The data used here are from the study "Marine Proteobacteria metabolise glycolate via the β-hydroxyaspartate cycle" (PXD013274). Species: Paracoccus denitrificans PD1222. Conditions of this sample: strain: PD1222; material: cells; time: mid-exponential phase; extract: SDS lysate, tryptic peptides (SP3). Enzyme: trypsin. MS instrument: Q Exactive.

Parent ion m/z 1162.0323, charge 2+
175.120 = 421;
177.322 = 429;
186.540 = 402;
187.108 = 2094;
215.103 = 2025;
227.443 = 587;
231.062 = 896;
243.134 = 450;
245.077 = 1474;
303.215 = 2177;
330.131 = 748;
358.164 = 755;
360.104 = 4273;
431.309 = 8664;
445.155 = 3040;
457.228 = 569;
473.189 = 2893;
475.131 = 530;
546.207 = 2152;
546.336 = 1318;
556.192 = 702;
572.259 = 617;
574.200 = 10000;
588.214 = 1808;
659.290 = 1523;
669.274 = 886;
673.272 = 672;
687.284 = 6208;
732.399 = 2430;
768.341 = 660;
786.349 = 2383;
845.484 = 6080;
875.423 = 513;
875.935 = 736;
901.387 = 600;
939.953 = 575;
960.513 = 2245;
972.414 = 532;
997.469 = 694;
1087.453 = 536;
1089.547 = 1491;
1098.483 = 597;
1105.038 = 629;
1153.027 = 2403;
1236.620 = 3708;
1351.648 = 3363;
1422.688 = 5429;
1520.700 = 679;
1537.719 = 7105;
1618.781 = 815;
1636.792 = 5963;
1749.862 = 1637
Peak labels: 303.215 (y2); 431.309 (y3); 546.336 (y4); 732.399 (y6); 845.484 (y7); 960.513 (y8); 1089.547 (y9); 1236.620 (y10); 1351.648 (y11); 1422.688 (y12); 1537.719 (y13); 1636.792 (y14); 1749.862 (y15); 875.423 (y15²⁺); 939.953 (y16²⁺); 997.469 (y17²⁺); 215.103 (b2); 330.131 (b3); 445.155 (b4); 574.200 (b5); 687.284 (b6); 786.349 (b7); 901.387 (b8); 972.414 (b9); 1087.453 (b10); 1520.700 (y13-NH3); 1618.781 (y14-H2O); 556.192 (b5-H2O); 669.274 (b6-H2O); 768.341 (b7-H2O); 187.108 (a2); 546.207 (a5); 659.290 (a6); 1153.027 (prec-H2O²⁺); 231.062 (internal-DD); 243.134 (internal-EI); 245.077 (internal-DE); 360.104 (internal-DDE); 457.228 (internal-DEIV); 473.189 (internal-DDEI)
Call: DVDDEIVDADFEDLGEDKRK (99%)
Theoretical neutral mass: 2322.0499 Da | Mass error: +0.1 ppm | Intensity explained: 93% | Backbone bonds with an ion: 16 of 19 | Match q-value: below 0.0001 | Protein: Chaperone protein DnaK (dnaK, A1B4E9) | Taxon: Paracoccus denitrificans | Precursor neutral mass: 2322.050 Da